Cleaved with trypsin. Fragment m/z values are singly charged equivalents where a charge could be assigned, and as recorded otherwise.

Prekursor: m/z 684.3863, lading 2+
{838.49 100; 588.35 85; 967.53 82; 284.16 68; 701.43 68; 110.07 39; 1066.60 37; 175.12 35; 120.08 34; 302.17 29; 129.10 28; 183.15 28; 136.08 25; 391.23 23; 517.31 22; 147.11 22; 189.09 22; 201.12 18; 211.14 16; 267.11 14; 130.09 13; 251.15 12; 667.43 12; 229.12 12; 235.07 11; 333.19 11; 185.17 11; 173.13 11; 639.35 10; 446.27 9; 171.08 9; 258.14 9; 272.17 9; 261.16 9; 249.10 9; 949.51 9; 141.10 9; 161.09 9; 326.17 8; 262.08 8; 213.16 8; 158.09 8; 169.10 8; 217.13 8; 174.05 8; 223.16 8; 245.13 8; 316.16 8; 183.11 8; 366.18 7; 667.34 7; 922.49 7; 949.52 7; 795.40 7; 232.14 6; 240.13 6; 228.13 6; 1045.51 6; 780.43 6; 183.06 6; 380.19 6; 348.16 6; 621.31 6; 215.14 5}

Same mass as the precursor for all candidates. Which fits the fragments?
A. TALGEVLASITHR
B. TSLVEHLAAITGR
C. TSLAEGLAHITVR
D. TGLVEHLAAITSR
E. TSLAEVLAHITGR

It's B: TSLVEHLAAITGR. Number of matched b and y ions: 1 for A, 14 for B, 4 for C, 1 for D and 8 for E.

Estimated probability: 0.99
Fragment ions: 175.12: y1 +R, 232.14: y2 +G, 333.19: y3 +T, 446.27: y4 +I, 517.31: y5 +A, 588.35: y6 +A, 701.43: y7 +L, 838.49: y8 +H, 967.53: y9 +E, 1066.60: y10 +V, 189.09: b2 +TS, 302.17: b3 +L, 667.34: b6 +VEH, 780.43: b7 +L, 158.09: y1-NH3, 316.16: y3-NH3, 949.52: y9-H2O, 171.08: b2-H2O, 284.16: b3-H2O, 161.09: a2, 639.35: a6, 173.13: int(SL-CO), 183.11: int(SL-H2O), 185.17: int(LV-CO), 201.12: int(SL), 213.16: int(LV), 215.14: int(IT), 223.16: int(HL-CO), 229.12: int(VE), 249.10: int(EH-H2O), 251.15: int(HL), 267.11: int(EH), 366.18: int(VEH), 380.19: int(EHL), 110.07: imm. H